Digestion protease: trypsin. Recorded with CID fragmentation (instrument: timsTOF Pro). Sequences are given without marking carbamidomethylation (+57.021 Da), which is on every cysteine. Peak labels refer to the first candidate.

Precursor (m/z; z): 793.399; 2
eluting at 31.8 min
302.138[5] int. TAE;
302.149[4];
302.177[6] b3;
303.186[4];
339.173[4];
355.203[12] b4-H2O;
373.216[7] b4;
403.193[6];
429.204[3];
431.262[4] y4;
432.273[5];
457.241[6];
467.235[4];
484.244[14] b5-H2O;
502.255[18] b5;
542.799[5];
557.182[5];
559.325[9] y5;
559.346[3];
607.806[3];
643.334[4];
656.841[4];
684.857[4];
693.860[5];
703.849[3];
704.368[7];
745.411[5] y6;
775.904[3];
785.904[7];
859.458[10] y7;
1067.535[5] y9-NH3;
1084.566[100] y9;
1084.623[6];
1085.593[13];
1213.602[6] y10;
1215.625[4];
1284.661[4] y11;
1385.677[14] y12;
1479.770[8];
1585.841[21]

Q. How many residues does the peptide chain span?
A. The peptide is 14 residues long.

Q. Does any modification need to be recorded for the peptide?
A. No reportable modification.

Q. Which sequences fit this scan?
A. TVTAEPQNWQNAVK (prob. 99%)

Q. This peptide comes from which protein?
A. Stromal processing peptidase, chloroplastic (SPP, Q9FIH8), residues 559 to 572 (other genes whose proteins hold it: 3).